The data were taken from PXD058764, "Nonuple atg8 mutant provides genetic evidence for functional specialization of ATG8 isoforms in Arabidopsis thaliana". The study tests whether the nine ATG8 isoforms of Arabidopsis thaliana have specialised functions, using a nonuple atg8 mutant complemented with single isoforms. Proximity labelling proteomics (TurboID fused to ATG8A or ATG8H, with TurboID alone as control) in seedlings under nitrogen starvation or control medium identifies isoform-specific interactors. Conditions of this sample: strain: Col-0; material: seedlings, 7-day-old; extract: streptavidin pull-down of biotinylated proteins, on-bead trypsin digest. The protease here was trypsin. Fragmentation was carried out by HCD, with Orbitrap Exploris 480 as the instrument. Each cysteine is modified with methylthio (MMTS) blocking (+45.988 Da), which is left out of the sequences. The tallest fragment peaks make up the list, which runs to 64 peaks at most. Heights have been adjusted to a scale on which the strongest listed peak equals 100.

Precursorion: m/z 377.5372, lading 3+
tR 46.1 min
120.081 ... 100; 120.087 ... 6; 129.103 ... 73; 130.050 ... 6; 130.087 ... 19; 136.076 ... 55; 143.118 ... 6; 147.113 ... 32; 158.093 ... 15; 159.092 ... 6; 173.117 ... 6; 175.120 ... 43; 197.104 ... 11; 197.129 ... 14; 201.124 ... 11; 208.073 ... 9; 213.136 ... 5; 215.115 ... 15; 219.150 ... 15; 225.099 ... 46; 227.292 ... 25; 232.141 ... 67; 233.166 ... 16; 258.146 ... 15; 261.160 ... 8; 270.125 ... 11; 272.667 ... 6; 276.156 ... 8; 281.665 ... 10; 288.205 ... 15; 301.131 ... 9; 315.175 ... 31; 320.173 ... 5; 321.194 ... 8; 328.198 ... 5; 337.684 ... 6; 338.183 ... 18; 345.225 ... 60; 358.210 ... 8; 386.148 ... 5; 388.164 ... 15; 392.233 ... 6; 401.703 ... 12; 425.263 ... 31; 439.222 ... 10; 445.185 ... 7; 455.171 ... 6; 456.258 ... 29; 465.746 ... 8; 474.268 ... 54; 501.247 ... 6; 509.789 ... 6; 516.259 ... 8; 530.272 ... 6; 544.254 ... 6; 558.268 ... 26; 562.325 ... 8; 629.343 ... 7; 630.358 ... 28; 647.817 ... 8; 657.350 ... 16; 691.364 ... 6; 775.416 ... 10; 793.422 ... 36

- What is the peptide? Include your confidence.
  LSHYGVELGR, 99%

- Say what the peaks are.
  136.076 = imm. Y, 158.093 = y1-NH3, 173.117 = y3 2+, 175.120 = y1, 197.104 = int. SH-CO, 201.124 = b2, 215.115 = y2-NH3, 225.099 = int. SH, 232.141 = y2, 301.131 = int. HY, 320.173 = b3-H2O, 328.198 = y3-NH3, 338.183 = b3, 345.225 = y3, 388.164 = int. SHY, 445.185 = int. SHYG, 456.258 = y4-H2O, 465.746 = y8 2+, 474.268 = y4, 501.247 = b4, 530.272 = a5, 558.268 = b5, 630.358 = y6, 775.416 = y7-H2O, 793.422 = y7

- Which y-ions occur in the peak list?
  y1, y2, y3, y4, y6, y7 and y8.